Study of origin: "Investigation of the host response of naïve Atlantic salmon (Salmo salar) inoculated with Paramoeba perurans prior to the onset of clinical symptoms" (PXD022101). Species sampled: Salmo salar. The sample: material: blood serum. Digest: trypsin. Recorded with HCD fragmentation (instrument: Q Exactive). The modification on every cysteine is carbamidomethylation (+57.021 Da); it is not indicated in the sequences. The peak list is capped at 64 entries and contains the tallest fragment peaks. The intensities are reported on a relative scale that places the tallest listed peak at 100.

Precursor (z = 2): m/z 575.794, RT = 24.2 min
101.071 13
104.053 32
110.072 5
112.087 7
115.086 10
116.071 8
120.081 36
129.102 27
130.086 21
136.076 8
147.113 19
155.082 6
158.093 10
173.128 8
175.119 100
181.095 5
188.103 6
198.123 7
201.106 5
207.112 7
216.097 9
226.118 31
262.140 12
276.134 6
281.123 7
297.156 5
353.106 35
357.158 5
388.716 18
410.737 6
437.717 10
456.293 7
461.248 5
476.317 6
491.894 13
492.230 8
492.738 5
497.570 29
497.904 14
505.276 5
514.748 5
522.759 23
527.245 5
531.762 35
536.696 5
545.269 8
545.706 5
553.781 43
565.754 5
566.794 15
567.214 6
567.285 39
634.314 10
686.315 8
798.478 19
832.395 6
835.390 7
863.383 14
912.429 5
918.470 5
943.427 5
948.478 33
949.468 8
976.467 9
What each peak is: y1 at 175.119, y4 at 456.293, y7 at 798.478, b2 at 216.097, b3 at 353.106, b8 at 863.383, b9 at 976.467, y1-NH3 at 158.093, y8-NH3 at 918.470, a2 at 188.103, a8 at 835.390, a9 at 948.478, precursor-H2O^2 at 566.794, precursor-NH3^2 at 567.285, imm Q at 101.071, imm R-NH3 at 112.087
Call: NTDQLTPAIR, carrying a sodium ion in place of a proton (+21.982 Da) at an undetermined site
Posterior probability: 90%
Observed mass: 1149.573 Da